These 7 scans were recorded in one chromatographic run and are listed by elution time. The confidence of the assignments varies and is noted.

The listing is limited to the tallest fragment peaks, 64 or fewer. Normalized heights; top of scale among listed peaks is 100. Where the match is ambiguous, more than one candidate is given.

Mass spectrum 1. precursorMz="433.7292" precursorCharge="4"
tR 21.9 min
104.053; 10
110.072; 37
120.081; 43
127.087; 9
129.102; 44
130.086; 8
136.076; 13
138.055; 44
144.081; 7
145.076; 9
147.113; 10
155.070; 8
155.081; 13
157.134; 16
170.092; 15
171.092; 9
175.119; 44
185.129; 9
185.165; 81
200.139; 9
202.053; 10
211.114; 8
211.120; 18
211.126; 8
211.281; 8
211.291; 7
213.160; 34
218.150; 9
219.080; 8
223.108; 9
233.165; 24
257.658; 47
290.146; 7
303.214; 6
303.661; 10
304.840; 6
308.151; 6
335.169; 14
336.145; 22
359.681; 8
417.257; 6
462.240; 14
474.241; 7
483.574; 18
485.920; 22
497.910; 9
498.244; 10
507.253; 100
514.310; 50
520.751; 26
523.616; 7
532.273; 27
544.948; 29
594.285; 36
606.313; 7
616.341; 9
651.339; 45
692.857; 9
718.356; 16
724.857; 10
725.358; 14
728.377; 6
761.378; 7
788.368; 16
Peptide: VLAM[Oxidation]GQRPSFDPNKR
ID confidence: 99%
Mods: oxidation on M4; Precursor neutral mass: 1730.888 Da
Fragment matches: 175.119 (y1+), 303.214 (y2+), 417.257 (y3+), 514.310 (y4+), 257.658 (y4++), 651.339 (y11++), 724.857 (y12++), 483.574 (y12+++), 507.253 (y13+++), 544.948 (y14+++), 213.160 (b2+), 692.857 (y12-CH4SO++), 185.165 (a2+), 157.134 (int. LA-CO), 185.129 (int. LA), 219.080 (int. AM[Oxidation]), 104.053 (immonium M), 120.081 (immonium F), 725.358 (y12++ 13C)

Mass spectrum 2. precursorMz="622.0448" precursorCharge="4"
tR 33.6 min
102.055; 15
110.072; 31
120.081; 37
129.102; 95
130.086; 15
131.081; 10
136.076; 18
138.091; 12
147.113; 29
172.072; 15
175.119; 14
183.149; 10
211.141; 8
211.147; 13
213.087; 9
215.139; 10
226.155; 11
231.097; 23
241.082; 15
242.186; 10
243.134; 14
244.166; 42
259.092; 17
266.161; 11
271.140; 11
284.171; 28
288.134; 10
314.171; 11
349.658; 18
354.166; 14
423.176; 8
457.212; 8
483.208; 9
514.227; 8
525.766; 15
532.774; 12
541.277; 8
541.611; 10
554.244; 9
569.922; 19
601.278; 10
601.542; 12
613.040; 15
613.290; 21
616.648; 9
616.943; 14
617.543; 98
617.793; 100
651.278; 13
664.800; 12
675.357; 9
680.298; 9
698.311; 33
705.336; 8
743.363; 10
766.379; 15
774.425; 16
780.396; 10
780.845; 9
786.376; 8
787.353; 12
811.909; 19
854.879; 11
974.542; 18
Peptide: EEIEALKDQKPLMDM[Oxidation]PSDDHK
ID confidence: 75%
Lower-ranked matches: EEIEALKDQKPLM[Oxidation]DMPSDDHK - 15%
Source protein: Two-component system WalR/WalK regulatory protein YycI (yycI, Q45612); Precursor neutral mass: 2484.150 Da
Fragment matches, assuming the first: 147.113 (y1+), 284.171 (y2+), 514.227 (y4+), 698.311 (y6+), 349.658 (y6++), 423.176 (y7++), 651.278 (y11++), 705.336 (y18+++), 259.092 (b2+), 129.102 (y1-H2O+), 130.086 (y1-NH3+), 266.161 (y2-H2O+), 680.298 (y6-H2O+), 241.082 (b2-H2O+), 354.166 (b3-H2O+), 483.208 (b4-H2O+), 554.244 (b5-H2O+), 811.909 (b14-H2O++), 102.055 (a1+), 231.097 (a2+), 617.543 (prec-H2O++++), 617.793 (prec-NH3++++), 215.139 (int. EI-CO), 226.155 (int. KP), 242.186 (int. LK), 243.134 (int. EI), 314.171 (int. IEA), 457.212 (int. PLMD), 110.072 (immonium H)

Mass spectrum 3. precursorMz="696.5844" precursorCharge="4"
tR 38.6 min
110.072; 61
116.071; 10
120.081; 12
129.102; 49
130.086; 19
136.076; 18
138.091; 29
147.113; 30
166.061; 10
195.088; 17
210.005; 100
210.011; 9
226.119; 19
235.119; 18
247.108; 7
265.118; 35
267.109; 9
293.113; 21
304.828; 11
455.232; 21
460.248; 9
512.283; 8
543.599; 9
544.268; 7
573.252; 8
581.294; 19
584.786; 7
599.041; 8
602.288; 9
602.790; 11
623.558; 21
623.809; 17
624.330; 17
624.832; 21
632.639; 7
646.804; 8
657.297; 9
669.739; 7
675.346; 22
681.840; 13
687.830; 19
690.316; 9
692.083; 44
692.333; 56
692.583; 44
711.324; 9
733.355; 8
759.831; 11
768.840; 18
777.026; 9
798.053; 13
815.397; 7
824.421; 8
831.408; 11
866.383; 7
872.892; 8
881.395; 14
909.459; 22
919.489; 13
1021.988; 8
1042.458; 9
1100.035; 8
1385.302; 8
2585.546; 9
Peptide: EYVGHGVGQDLHEDPQIPHYGPPNK
ID confidence: 99%
Mods: none; Source protein: Methionine aminopeptidase 1 (map, P19994); Precursor neutral mass: 2782.308 Da
Fragment matches: 147.113 (y1+), 512.283 (y5+), 675.346 (y6+), 909.459 (y8+), 455.232 (y8++), 624.330 (y11++), 681.840 (y12++), 543.599 (y14+++), 581.294 (y15+++), 733.355 (y20+++), 798.053 (y22+++), 623.558 (y23++++), 293.113 (b2+), 1042.458 (b10+), 646.804 (b12++), 711.324 (b13++), 768.840 (b14++), 881.395 (b16++), 777.026 (b21+++), 129.102 (y1-H2O+), 130.086 (y1-NH3+), 759.831 (b14-H2O++), 265.118 (a2+), 692.083 (prec-H2O++++), 692.333 (prec-NH3++++), 195.088 (int. GH), 226.119 (int. PQ), 235.119 (int. PH), 267.109 (int. HE), 110.072 (immonium H), 136.076 (immonium Y), 623.809 (y23++++ 13C), 624.832 (y11++ 13C), 692.583 (prec-NH3++++ 13C)

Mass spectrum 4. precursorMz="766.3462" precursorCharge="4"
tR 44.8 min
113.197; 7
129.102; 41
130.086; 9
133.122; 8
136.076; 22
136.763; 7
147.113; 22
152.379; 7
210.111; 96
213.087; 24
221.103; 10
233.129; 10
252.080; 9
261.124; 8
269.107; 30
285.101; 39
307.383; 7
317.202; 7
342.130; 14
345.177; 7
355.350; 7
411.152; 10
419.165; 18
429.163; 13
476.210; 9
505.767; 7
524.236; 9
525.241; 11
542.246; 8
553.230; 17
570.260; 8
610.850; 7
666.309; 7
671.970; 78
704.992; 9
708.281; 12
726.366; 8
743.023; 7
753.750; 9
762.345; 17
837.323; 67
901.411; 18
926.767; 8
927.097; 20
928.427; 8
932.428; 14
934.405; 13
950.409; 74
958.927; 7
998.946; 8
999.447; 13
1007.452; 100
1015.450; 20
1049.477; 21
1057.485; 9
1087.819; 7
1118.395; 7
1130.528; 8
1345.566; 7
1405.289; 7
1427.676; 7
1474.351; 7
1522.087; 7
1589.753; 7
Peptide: M[Oxidation]HPYYEIVPDESIKEEGESDKEYMK
ID confidence: 90%
Mods: oxidation on M1; Source protein: Uncharacterized protein YlbL (ylbL, O34470); Precursor neutral mass: 3061.356 Da
Fragment matches: 147.113 (y1+), 570.260 (y4+), 901.411 (y15++), 958.927 (y16++), 1007.452 (y17++), 671.970 (y17+++), 704.992 (y18+++), 926.767 (y23+++), 285.101 (b2+), 708.281 (b5+), 837.323 (b6+), 419.165 (b6++), 950.409 (b7+), 1049.477 (b8+), 525.241 (b8++), 129.102 (y1-H2O+), 130.086 (y1-NH3+), 261.124 (y2-NH3+), 553.230 (y4-NH3+), 998.946 (y17-NH3++), 221.103 (b2-CH4SO+), 213.087 (int. PD), 342.130 (int. PDE), 429.163 (int. PDES), 542.246 (int. PDESI), 666.309 (int. PYYEI), 136.076 (immonium Y), 927.097 (y23+++ 13C), 999.447 (y17-NH3++ 13C)

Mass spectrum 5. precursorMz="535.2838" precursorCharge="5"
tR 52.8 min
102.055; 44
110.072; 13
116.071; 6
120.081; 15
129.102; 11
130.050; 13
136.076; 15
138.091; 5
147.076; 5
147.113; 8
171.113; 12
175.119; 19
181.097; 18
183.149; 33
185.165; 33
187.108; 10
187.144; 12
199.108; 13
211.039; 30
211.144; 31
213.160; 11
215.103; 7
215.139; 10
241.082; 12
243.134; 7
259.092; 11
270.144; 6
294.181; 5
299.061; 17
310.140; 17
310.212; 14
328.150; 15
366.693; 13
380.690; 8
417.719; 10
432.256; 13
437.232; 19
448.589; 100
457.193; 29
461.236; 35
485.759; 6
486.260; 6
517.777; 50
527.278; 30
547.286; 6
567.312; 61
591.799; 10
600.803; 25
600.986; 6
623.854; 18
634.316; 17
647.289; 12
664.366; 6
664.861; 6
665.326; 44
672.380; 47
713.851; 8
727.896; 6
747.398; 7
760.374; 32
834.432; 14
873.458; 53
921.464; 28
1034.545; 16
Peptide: VSDHHAIIPTEEPLVLSSLSDKER
ID confidence: 99%
Mods: none; Source protein: DNA topoisomerase 3 (topB, P96583); Precursor neutral mass: 2671.383 Da
Fragment matches: 175.119 (y1+), 432.256 (y3+), 547.286 (y4+), 634.316 (y5+), 747.398 (y6+), 834.432 (y7+), 417.719 (y7++), 921.464 (y8+), 461.236 (y8++), 1034.545 (y9+), 517.777 (y9++), 567.312 (y10++), 623.854 (y11++), 672.380 (y12++), 448.589 (y12+++), 187.108 (b2+), 647.289 (b6+), 760.374 (b7+), 380.690 (b7++), 873.458 (b8+), 437.232 (b8++), 485.759 (b9++), 600.803 (b11++), 665.326 (b12++), 713.851 (b13++), 727.896 (y13-H2O++), 527.278 (b10-H2O++), 591.799 (b11-H2O++), 171.113 (int. PT-CO), 181.097 (int. PT-H2O), 183.149 (int. IP-CO), 185.165 (int. LV-CO), 199.108 (int. PT), 211.144 (int. IP), 213.160 (int. LV), 241.082 (int. EE-H2O), 259.092 (int. EE), 310.140 (int. PTE-H2O), 310.212 (int. PLV), 328.150 (int. PTE), 457.193 (int. PTEE), 102.055 (immonium E), 110.072 (immonium H), 486.260 (b9++ 13C)

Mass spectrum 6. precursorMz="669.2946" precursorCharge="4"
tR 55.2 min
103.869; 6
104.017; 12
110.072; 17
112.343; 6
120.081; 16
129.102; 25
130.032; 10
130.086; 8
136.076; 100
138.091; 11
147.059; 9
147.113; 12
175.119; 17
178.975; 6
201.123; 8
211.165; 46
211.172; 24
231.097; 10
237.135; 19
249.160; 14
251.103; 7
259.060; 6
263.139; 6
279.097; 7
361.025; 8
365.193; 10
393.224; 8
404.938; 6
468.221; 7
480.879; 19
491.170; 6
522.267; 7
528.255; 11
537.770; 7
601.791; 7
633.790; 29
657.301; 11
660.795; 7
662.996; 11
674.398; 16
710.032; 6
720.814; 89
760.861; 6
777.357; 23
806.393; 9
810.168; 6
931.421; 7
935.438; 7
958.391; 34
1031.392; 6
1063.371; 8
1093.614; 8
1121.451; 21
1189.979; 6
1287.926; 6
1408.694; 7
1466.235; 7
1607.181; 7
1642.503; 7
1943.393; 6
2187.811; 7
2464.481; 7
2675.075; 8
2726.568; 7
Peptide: VHQYEEGDYIC[+71.0371]TETEHFEAFR
ID confidence: 90%
Source protein: Uncharacterized protein YdjG (ydjG, O34434); Precursor neutral mass: 2673.149 Da
Fragment matches: 175.119 (y1+), 393.224 (y3+), 522.267 (y4+), 806.393 (y6+), 935.438 (y7+), 468.221 (y7++), 633.790 (y10++), 720.814 (y11++), 480.879 (y11+++), 777.357 (y12++), 237.135 (b2+), 365.193 (b3+), 528.255 (b4+), 657.301 (b5+), 958.391 (b8+), 1121.451 (b9+), 231.097 (int. TE), 251.103 (int. DY-CO), 279.097 (int. DY), 110.072 (immonium H), 120.081 (immonium F), 136.076 (immonium Y)

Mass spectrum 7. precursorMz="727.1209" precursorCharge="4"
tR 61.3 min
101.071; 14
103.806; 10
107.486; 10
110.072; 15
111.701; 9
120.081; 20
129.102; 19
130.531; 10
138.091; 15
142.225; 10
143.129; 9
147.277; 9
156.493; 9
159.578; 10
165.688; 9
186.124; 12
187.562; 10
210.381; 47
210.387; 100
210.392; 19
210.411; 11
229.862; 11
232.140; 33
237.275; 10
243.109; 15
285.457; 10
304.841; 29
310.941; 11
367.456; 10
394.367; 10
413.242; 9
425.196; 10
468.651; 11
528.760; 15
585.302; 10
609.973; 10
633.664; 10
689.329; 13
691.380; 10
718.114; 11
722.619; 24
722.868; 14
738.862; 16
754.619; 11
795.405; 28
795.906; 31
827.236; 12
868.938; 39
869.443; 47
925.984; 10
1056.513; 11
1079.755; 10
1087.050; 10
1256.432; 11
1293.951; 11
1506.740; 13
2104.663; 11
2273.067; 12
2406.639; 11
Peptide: ETGKPVAMQNIFIVEASHHIIDQDGR
ID confidence: 60%
Precursor neutral mass: 2904.454 Da
Fragment matches: 232.140 (y2+), 689.329 (y12++), 738.862 (y13++), 795.405 (y14++), 868.938 (y15++), 1056.513 (b10+), 528.760 (b10++), 585.302 (b11++), 722.619 (prec-H2O++++), 722.868 (prec-NH3++++), 413.242 (int. IVEA), 101.071 (immonium Q), 110.072 (immonium H), 120.081 (immonium F), 795.906 (y14++ 13C), 869.443 (y15++ 13C)

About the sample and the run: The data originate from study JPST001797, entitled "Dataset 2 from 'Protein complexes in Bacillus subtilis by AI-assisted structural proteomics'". Species sampled: Bacillus subtilis subsp. subtilis str. 168. Experimental condition: strain: 168; material: cell debris (insoluble fraction); treatment: in-cell crosslinking with DSSO; fraction: SCX 14. Digestion: trypsin. Analysis was carried out on Q Exactive HF.